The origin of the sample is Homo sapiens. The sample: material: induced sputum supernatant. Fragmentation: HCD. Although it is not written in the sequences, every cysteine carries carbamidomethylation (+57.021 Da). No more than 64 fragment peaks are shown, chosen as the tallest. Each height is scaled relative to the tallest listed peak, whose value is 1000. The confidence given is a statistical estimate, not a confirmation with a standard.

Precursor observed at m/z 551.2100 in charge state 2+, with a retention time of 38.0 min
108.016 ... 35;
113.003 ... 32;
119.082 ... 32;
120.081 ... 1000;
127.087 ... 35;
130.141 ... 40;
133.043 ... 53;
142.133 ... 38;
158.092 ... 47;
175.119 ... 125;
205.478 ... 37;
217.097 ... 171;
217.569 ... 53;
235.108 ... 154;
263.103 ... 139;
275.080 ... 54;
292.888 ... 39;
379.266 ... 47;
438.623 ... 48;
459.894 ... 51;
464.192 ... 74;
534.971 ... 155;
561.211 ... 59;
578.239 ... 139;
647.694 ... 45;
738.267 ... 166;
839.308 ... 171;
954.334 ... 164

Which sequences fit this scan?
1) FDTCNCER [99%]

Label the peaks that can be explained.
y1 175.119, y3 464.192, y4 578.239, y5 738.267, y6 839.308, y7 954.334, b2 263.103, y1-NH3 158.092, y4-NH3 561.211, a2 235.108, int CN 275.080, imm(F) 120.081, imm(C(cam)) 133.043